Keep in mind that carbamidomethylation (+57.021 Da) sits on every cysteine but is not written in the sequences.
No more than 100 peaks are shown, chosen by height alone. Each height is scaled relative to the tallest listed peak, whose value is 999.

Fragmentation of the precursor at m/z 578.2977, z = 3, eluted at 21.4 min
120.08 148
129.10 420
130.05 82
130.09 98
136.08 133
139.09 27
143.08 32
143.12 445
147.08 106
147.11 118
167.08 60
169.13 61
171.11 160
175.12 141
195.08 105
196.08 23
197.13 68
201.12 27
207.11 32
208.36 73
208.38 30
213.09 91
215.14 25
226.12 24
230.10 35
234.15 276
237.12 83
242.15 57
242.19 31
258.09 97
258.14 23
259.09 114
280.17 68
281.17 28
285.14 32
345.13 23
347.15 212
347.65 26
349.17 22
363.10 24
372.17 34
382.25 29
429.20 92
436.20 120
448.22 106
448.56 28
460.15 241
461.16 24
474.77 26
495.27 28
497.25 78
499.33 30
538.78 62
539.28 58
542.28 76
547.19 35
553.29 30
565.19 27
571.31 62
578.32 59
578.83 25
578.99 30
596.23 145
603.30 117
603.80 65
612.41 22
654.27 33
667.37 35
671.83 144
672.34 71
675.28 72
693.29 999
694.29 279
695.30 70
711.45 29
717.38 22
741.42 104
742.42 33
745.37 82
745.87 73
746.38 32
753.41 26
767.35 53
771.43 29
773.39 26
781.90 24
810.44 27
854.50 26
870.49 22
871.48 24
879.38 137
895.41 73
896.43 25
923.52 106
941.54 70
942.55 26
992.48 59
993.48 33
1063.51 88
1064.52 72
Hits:
* AVEELKALSVPCSDSK - confident
Mods: only the fixed ones
Calculated monoisotopic mass: 1731.8713 Da
Explained intensity: 61%
Backbone bonds with an ion: 14 of 15
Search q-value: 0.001
Specificity: one end was not made by the enzyme
Residues whose order the peaks leave open: A1-V2
Marked peaks:
- y1, 147.11
- y2, 234.15
- y3, 349.17
- y4, 436.20
- y5, 596.23
- y6, 693.29
- y6(2+), 347.15
- y8, 879.38
- y9, 992.48
- y10, 1063.51
- y13(2+), 717.38
- y14(2+), 781.90
- b2, 171.11
- b4, 429.20
- b5, 542.28
- b7, 741.42
- b8, 854.50
- b9, 941.54
- y1-H2O, 129.10
- y1-NH3, 130.09
- y6-H2O, 675.28
- y14-NH3(2+), 773.39
- b9-H2O, 923.52
- a2, 143.12
- int. VP-CO, 169.13
- int. VP, 197.13
- int. LS, 201.12
- int. PC-CO, 230.10
- int. LK, 242.19
- int. PC, 258.09
- int. EE, 259.09
- int. PCS, 345.13
- int. CSD, 363.10
- int. PCSD, 460.15
- y6(2+)+i, 347.65
- int. PCSD+i, 461.16
- y6+i, 694.29
- y6+2i, 695.30
- b7+i, 742.42
- y9+i, 993.48

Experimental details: Digestion: trypsin. The fragmentation method was HCD, and the measurements were made on Q Exactive.